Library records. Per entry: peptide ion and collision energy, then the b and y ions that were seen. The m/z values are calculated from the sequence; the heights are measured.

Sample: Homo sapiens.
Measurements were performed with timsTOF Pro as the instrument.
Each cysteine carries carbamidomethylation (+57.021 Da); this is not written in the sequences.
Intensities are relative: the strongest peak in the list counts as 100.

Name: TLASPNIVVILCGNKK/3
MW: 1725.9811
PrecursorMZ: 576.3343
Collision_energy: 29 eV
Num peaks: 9
606.3028 92 y(5)
629.3710 61 y(11)++
677.8974 95 y(12)++
719.3868 77 y(6)
721.4134 100 y(13)++
832.4709 53 y(7)
931.5394 33 y(8)
1030.6078 64 y(9)
1257.7347 33 y(11)

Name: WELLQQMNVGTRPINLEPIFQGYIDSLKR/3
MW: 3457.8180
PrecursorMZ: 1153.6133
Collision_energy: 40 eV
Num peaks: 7
503.3300 56 y(4)
718.8984 100 y(12)++
951.5258 24 y(8)
1159.1368 58 y(20)++
1190.6277 74 b(20)++
1331.2126 88 y(23)++
1436.7897 44 y(12)

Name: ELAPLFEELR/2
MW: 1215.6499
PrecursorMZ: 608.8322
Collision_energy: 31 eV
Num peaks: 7
243.1339 100 b(2)
288.2030 62 y(2)
417.2456 61 y(3)
693.3566 54 y(5)
806.4407 20 y(6)
903.4935 97 y(7)
974.5306 47 y(8)

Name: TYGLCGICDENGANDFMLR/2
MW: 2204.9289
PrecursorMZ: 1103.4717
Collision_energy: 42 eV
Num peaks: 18
288.2030 100 y(2)
322.1397 96 b(3)
419.2435 59 y(3)
435.2238 32 b(4)
566.3119 95 y(4)
681.3389 68 y(5)
765.3600 59 b(7)
795.3818 47 y(6)
866.4189 59 y(7)
923.4404 34 y(8)
1037.4833 85 y(9)
1169.4602 51 b(10)
1281.5529 28 y(11)
1340.5245 12 b(12)
1411.5616 78 b(13)
1441.5835 59 y(12)
1554.6675 68 y(13)
1611.6890 24 y(14)

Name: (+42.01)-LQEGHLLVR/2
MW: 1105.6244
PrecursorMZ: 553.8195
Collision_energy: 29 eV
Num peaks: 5
387.2714 31 y(3)
500.3555 100 y(4)
607.2834 83 b(5)
637.4144 58 y(5)
720.3675 11 b(6)

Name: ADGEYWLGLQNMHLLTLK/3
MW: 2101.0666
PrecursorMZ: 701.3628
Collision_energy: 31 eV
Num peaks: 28
260.1969 12 y(2)
361.2445 23 y(3)
373.1354 27 b(4)
474.3286 14 y(4)
485.2811 74 y(8)++
536.1987 37 b(5)
549.3104 57 y(9)++
587.4127 46 y(5)
605.8525 77 y(10)++
634.3632 99 y(11)++
690.9052 100 y(12)++
722.2780 41 b(6)
724.4716 47 y(6)
783.9449 74 y(13)++
835.3621 6 b(7)
855.5121 28 y(7)
865.4766 52 y(14)++
892.3835 14 b(8)
929.9979 24 y(15)++
958.5085 46 y(16)++
969.5550 40 y(8)
978.4879 16 b(17)++
1016.0220 22 y(17)++
1097.6135 26 y(9)
1133.5262 21 b(10)
1210.6976 14 y(10)
1267.7191 39 y(11)
1380.8032 7 y(12)

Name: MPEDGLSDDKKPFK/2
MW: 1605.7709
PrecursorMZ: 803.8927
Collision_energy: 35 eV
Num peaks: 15
391.2340 100 y(3)
473.1701 95 b(4)
519.3289 49 y(4)
647.4239 37 y(5)
730.3076 51 b(7)
762.4509 25 y(6)
845.3345 43 b(8)
960.3615 37 b(9)
964.5098 70 y(8)
1077.5939 57 y(9)
1088.4564 68 b(10)
1134.6154 11 y(10)
1216.5514 55 b(11)
1249.6423 26 y(11)
1378.6849 49 y(12)

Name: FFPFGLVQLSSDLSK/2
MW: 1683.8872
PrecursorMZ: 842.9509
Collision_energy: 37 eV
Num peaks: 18
295.1441 85 b(2)
347.2289 15 y(3)
392.1969 78 b(3)
462.2558 33 y(4)
539.2653 38 b(4)
549.2878 15 y(5)
596.2867 100 b(5)
636.3199 15 y(6)
709.3708 73 b(6)
749.4039 72 y(7)
877.4625 92 y(8)
936.4978 15 b(8)
976.5309 95 y(9)
1049.5819 30 b(9)
1089.6150 72 y(10)
1146.6365 52 y(11)
1293.7048 50 y(12)
1390.7577 48 y(13)

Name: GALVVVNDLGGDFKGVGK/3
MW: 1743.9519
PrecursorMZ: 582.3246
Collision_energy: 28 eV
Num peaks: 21
242.1499 76 b(3)
341.2183 28 b(4)
360.2242 18 y(4)
432.7323 43 y(9)++
488.3191 49 y(5)
489.2744 52 y(10)++
546.7878 100 y(11)++
603.8093 40 y(12)++
635.3875 7 y(6)
653.3435 62 y(13)++
702.8777 45 y(14)++
750.4145 9 y(7)
752.4119 21 y(15)++
768.4250 31 b(8)
807.4359 15 y(8)
808.9540 53 y(16)++
844.4725 35 y(17)++
864.4574 31 y(9)
977.5414 35 y(10)
1092.5684 55 y(11)
1206.6113 45 y(12)

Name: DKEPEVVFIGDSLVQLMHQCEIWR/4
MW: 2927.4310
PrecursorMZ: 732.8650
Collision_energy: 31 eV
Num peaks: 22
373.1718 65 b(3)
472.7398 67 b(8)++
529.2819 21 b(9)++
599.2672 62 b(5)
636.8024 39 y(9)++
658.8221 32 b(12)++
698.3356 44 b(6)
700.8317 50 y(10)++
750.3660 97 y(11)++
797.4039 92 b(7)
806.9080 49 y(12)++
907.9374 21 y(14)++
936.4482 100 y(15)++
944.4724 11 b(8)
992.9902 12 y(16)++
1028.4730 25 y(7)
1057.5564 19 b(9)
1066.5244 42 y(17)++
1116.0586 23 y(18)++
1159.5135 23 y(8)
1272.5977 10 y(9)
1316.6368 33 b(12)

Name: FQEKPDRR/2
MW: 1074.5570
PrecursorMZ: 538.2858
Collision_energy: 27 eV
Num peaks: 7
276.1343 89 b(2)
331.2201 100 y(2)
533.2719 52 b(4)
543.2997 15 y(4)
671.3947 66 y(5)
745.3515 75 b(6)
901.4526 60 b(7)

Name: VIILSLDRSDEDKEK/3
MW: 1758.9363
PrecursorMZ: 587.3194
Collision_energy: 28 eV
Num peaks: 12
213.1598 43 b(2)
326.2438 8 b(3)
503.7436 41 y(8)++
519.2773 52 y(4)
561.2571 19 y(9)++
617.7991 39 y(10)++
648.3199 34 y(5)
661.3151 77 y(11)++
717.8572 37 y(12)++
774.3992 100 y(13)++
830.9412 36 y(14)++
850.3788 18 y(7)

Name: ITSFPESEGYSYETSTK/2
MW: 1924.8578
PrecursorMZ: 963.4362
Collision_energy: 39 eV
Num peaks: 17
335.1925 58 y(3)
436.2402 65 y(4)
449.2395 100 b(4)
565.2828 12 y(5)
675.3348 42 b(6)
728.3461 28 y(6)
815.3781 47 y(7)
891.4094 28 b(8)
948.4309 55 b(9)
1035.4629 53 y(9)
1111.4943 48 b(10)
1164.5055 22 y(10)
1251.5376 39 y(11)
1361.5896 21 b(12)
1380.5802 31 y(12)
1477.6329 47 y(13)
1624.7013 26 y(14)